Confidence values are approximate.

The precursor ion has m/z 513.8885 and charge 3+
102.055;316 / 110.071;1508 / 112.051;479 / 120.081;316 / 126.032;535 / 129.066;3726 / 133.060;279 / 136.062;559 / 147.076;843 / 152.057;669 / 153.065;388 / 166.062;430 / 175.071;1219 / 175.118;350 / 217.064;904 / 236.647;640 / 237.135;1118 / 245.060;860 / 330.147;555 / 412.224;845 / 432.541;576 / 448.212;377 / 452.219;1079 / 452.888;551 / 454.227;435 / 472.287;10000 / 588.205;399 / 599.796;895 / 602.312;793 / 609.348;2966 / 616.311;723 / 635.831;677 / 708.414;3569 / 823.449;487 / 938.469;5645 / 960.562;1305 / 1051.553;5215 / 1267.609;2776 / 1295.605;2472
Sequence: SSS[Phospho]M[Oxidation]IDDVHPTVR
Estimated confidence: probable
Lower-ranked matches: SS[Phospho]SM[Oxidation]IDDVHPTVR, unlikely; S[Phospho]SSM[Oxidation]IDDVHPTVR, unlikely
Mods: phosphorylation on S3 and oxidation on M4 | Monoisotopic mass: 1538.6436 Da | Source protein: Ubiquitinyl hydrolase 1 (A0A913YUI4) | Residues: 1131-1143 | Taxon: Exaiptasia diaphana | Measured neutral mass: 1538.644 Da
Fragment ions, taking the likeliest candidate: 175.118 -> y1, 472.287 -> y4, 236.647 -> y4²⁺, 609.348 -> y5, 708.414 -> y6, 823.449 -> y7, 412.224 -> y7²⁺, 938.469 -> y8, 1051.553 -> y9, 599.796 -> y10²⁺, 175.071 -> b2, 1267.609 -> y11-H3PO4, 147.076 -> a2, 237.135 -> internal VH, 110.071 -> imm H

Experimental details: Origin (species): Exaiptasia diaphana. Sample conditions: material: whole anemones; extract: TiO2 phosphopeptide enrichment after high pH fractionation. The peptides come from proteins digested with trypsin. Fragment peaks have been charge-reduced to 1+ wherever their charge could be determined.